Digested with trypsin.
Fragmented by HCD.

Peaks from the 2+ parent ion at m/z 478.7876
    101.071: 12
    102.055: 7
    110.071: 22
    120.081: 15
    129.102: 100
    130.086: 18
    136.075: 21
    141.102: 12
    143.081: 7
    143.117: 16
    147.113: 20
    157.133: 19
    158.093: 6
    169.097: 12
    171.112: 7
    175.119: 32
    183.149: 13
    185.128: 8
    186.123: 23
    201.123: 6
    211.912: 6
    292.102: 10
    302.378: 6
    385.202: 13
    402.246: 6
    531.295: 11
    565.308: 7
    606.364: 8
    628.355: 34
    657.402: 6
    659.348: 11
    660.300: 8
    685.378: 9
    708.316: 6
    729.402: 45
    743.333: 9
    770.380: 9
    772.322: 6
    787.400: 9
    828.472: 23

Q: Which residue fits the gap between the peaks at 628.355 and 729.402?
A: The separation is 101.047, consistent with threonine (T) at residue mass 101.048.

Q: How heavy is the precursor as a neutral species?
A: The value is 955.561 Da, the product of (m/z − 1.00728) and 2.

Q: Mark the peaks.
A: y1 175.119 | y5 628.355 | y6 729.402 | y7 828.472 | y1-NH3 158.093

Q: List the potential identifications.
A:
* KVTPAWVR (prob. 0.99)

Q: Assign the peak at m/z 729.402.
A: The signal at m/z 729.402 is annotated y6: the last 6 residues (TPAWVR), charge 1+.